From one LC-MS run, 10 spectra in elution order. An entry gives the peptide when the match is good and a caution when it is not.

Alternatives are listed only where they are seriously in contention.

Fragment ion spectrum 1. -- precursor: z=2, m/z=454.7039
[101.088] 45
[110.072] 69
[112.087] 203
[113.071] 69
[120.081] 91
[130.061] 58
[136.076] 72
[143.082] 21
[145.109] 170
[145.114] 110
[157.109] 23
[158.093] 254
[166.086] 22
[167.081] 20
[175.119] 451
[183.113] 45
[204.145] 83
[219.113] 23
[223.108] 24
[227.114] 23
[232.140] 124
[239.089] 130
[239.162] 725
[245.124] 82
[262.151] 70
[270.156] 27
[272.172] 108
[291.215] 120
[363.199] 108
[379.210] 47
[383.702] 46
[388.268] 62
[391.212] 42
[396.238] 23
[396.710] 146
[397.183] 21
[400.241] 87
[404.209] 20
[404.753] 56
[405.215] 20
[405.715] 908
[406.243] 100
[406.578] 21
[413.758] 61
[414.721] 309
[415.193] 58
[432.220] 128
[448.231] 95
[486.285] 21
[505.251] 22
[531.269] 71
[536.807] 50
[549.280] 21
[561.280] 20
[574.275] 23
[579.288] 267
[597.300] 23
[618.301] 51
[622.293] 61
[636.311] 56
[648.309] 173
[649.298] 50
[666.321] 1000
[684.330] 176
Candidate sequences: not identified
Measured neutral mass: 907.393 Da

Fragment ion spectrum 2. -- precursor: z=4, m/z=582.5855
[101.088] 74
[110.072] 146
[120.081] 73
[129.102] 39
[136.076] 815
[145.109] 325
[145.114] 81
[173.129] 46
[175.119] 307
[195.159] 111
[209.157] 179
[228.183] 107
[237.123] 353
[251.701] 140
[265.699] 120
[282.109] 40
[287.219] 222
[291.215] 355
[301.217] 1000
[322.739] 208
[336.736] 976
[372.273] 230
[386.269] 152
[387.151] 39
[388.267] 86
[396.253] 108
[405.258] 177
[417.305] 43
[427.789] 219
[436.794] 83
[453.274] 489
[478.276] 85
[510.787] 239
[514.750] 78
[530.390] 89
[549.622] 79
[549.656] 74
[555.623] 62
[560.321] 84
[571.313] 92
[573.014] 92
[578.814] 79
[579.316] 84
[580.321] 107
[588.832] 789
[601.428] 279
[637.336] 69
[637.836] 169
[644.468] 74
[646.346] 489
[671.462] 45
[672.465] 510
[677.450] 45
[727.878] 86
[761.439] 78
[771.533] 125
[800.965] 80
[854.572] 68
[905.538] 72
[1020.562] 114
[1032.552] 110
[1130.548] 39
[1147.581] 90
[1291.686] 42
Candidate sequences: none found
Measured neutral mass: 2326.313 Da
A peptide near this m/z would explain some peaks: (itraq4)-K(itraq4)LAAVTYNGVDNNK(itraq4)NK(itraq4) (4+), giving y1 at 291.215, y2 at 405.258, b2 at 530.390, b3 at 601.428, b4 at 672.465, y3 at 677.450, b5 at 771.533, y5 at 905.538, y6 at 1020.562

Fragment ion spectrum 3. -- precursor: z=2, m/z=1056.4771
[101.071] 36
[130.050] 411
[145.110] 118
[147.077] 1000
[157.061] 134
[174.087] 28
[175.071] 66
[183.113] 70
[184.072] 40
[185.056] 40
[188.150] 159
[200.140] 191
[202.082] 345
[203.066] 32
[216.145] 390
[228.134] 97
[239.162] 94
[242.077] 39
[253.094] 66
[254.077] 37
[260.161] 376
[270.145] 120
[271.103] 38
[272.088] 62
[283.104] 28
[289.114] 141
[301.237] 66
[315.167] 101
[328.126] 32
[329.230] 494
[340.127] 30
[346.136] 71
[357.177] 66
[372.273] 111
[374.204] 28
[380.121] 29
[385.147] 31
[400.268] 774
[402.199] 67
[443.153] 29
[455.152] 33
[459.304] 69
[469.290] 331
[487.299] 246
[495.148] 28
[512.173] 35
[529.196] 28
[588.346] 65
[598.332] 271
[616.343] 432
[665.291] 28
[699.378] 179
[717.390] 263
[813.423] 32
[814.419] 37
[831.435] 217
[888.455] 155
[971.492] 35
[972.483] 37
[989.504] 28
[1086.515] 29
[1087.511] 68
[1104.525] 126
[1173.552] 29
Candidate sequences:
1. (itraq4)-ALASETNGTDSNGSNSSNIQ picked at isotope +1 - 90%
Modified residues: an iTRAQ 4-plex tag on the N-terminus
Measured neutral mass: 2110.940 Da (M+1 peak)
Peaks accounted for: y1 at 147.077, y2 at 260.161, y3 at 374.204, b1 at 216.145, b2 at 329.230, b3 at 400.268, b4 at 487.299, b5 at 616.343, b6 at 717.390, b7 at 831.435, b8 at 888.455, b9 at 989.504, b10 at 1104.525, y1-NH3 at 130.050, y3-NH3 at 357.177, b4-H2O at 469.290, b5-H2O at 598.332, b6-H2O at 699.378, b7-H2O at 813.423, b9-H2O at 971.492, b9-NH3 at 972.483, b10-H2O at 1086.515, b10-NH3 at 1087.511, b11-H2O at 1173.552, a1 at 188.150, a2 at 301.237, a3 at 372.273, a4 at 459.304, a5 at 588.346, internal SS-H2O at 157.061, internal SN-CO at 174.087, internal SS at 175.071, internal SN-H2O at 184.072, internal DS-H2O at 185.056, internal NI-CO at 200.140, internal SN at 202.082, internal DS at 203.066, internal NI at 228.134, internal SNS-H2O at 271.103, internal SNS at 289.114, internal SNI at 315.167, internal SNGS at 346.136, internal SSNI at 402.199, imm. Q at 101.071, tag ion at 145.110, b7-H2O 13C at 814.419

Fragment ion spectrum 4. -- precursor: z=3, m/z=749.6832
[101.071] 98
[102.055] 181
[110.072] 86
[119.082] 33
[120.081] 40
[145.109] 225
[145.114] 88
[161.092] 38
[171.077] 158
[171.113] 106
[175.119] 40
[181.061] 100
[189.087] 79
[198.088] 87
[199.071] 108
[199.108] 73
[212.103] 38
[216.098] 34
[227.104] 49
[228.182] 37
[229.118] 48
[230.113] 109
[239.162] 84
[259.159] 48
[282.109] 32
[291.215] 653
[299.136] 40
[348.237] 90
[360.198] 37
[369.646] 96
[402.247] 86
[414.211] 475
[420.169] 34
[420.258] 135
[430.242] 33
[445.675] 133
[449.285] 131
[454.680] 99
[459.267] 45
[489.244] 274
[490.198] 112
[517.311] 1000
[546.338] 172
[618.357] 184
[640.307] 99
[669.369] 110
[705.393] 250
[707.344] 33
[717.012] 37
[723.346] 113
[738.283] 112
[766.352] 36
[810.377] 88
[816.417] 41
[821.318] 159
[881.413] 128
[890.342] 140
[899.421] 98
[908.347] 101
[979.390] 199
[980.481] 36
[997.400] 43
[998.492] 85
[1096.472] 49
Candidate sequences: no confident match
Measured neutral mass: 2246.028 Da

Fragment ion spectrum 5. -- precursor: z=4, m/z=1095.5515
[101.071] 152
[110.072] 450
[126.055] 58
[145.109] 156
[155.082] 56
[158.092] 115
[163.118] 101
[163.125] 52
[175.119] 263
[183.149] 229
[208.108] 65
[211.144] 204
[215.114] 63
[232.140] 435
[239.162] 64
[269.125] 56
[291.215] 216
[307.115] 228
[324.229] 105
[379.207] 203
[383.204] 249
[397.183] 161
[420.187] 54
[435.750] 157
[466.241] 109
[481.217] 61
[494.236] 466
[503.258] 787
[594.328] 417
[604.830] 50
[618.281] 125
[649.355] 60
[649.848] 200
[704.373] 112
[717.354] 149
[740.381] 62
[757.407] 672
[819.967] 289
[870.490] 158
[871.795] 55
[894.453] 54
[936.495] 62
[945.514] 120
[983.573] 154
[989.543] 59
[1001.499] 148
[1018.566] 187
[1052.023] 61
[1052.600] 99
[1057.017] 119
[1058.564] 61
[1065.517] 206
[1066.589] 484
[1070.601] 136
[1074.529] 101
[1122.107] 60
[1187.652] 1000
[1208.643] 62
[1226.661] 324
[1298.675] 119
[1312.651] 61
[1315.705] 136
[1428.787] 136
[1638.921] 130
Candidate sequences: unassigned
Measured neutral mass: 4378.177 Da

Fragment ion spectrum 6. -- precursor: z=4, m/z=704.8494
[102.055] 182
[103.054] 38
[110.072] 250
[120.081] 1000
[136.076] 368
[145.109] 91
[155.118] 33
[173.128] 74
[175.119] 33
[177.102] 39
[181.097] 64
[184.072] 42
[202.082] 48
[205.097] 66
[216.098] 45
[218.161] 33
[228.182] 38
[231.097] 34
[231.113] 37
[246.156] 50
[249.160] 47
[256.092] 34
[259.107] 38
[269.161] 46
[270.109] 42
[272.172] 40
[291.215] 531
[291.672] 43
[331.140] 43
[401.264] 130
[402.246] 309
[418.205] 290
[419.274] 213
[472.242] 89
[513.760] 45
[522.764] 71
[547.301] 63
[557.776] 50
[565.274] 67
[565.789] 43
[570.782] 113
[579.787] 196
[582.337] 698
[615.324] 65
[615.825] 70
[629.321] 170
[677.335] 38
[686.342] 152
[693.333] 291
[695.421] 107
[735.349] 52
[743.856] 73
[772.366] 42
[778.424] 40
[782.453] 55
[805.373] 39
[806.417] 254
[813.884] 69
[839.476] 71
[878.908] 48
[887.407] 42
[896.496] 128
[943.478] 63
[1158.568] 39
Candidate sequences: unassigned
Measured neutral mass: 2815.368 Da

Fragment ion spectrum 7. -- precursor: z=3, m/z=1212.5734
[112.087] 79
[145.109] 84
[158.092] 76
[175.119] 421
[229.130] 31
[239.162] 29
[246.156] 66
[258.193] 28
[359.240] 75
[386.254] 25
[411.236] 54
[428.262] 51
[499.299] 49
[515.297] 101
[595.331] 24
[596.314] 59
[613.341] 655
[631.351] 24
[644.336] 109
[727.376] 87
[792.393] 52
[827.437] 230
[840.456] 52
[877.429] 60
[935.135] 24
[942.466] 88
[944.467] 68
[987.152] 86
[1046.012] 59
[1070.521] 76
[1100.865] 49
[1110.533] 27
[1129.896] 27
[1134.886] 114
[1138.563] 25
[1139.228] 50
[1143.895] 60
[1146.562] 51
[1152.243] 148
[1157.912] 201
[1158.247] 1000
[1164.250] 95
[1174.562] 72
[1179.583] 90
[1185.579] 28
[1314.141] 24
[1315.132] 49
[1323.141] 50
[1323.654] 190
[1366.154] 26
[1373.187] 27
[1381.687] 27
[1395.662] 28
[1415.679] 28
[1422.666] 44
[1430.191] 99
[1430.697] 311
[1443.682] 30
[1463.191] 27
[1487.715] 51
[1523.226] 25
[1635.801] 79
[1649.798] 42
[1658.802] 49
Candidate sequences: no peptide assigned
Measured neutral mass: 3634.698 Da

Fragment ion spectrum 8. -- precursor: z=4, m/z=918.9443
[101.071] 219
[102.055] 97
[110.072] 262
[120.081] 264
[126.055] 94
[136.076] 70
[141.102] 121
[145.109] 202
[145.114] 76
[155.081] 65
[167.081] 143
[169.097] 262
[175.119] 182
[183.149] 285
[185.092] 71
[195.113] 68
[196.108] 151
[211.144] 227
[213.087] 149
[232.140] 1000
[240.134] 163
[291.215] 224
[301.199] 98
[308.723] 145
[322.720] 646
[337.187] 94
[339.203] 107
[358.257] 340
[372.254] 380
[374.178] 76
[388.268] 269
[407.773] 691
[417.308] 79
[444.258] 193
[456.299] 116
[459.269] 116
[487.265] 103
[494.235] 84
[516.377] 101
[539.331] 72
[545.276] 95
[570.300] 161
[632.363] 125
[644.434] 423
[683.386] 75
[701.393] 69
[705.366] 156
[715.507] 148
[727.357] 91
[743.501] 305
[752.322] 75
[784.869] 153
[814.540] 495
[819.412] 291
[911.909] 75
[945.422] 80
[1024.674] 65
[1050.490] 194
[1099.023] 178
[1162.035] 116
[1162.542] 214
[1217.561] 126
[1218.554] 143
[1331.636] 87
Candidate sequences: unassigned
Measured neutral mass: 3671.748 Da

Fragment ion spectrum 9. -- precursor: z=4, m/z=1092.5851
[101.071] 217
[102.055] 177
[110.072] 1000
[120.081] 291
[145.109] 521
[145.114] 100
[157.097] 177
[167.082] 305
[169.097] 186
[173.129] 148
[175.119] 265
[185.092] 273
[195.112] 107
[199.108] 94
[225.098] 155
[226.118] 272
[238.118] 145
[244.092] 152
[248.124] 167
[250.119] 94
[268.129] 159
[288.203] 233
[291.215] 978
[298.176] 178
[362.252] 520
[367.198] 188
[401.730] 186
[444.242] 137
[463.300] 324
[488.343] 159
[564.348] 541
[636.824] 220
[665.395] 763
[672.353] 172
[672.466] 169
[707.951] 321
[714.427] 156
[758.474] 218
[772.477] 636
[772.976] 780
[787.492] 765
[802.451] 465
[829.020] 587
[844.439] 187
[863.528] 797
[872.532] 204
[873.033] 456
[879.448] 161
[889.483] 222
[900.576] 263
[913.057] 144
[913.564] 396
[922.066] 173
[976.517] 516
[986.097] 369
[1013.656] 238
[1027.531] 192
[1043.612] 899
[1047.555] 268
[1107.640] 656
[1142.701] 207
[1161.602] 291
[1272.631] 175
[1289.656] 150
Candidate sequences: not identified
Measured neutral mass: 4366.311 Da

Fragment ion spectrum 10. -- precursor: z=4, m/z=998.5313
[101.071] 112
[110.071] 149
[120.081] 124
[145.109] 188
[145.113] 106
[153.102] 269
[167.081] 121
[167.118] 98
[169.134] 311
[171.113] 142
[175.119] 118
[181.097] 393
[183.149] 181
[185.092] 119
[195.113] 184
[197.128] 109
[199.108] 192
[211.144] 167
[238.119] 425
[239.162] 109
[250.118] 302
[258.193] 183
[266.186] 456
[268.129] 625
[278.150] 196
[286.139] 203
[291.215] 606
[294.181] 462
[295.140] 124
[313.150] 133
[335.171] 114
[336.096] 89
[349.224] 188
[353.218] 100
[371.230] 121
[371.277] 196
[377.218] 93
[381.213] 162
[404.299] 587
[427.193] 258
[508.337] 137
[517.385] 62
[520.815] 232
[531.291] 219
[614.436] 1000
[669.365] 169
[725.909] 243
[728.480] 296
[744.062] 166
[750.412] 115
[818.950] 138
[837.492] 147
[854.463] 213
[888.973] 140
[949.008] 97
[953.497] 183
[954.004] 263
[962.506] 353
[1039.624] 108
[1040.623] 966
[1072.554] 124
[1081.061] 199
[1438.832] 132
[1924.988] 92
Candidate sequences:
1. (itraq4)-LIHTLDDRTQLWASEPGT(ph)PPVPTSLPSQNPILK(itraq4) picked at isotope +1 - 90%
Modified residues: an iTRAQ 4-plex tag on the N-terminus, phosphorylation on T18 and an iTRAQ 4-plex tag on K33
Measured neutral mass: 3990.096 Da (M+1 peak)
Peaks accounted for: y1 at 291.215, y2 at 404.299, y3 at 517.385, y4 at 614.436, y5 at 728.480, y8 at 1040.623, y8^2 at 520.815, y12 at 1438.832, b1 at 258.193, b2 at 371.277, b3 at 508.337, b6 at 837.492, b10^2 at 669.365, b11^2 at 725.909, b12^2 at 818.950, b13^2 at 854.463, b15^2 at 962.506, b14-H2O^2 at 888.973, b15-H2O^2 at 953.497, b18-H3PO4^2 at 1081.061, internal PS-H2O at 167.081, internal PP-CO at 167.118, internal PV-CO at 169.134, internal PT-CO at 171.113, internal PT-H2O at 181.097, internal LP-CO at 183.149, internal PS at 185.092, internal PP at 195.113, internal PV at 197.128, internal PT at 199.108, internal LP at 211.144, internal PTS-H2O at 268.129, internal PTS at 286.139, internal PPV at 294.181, internal PSQ-H2O at 295.140, internal PSQ at 313.150, internal PGT(ph) at 336.096, internal PSQN at 427.193, imm. Q at 101.071, imm. H at 110.071, tag ion at 145.109, b15-H2O^2 13C at 954.004

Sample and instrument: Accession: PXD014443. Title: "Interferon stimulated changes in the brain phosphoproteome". This sample is of Mus musculus origin. Sample details: material: primary astrocytes; extract: singly phosphorylated peptides; fraction: 2. Proteolytic enzyme: trypsin. Recorded on Q Exactive.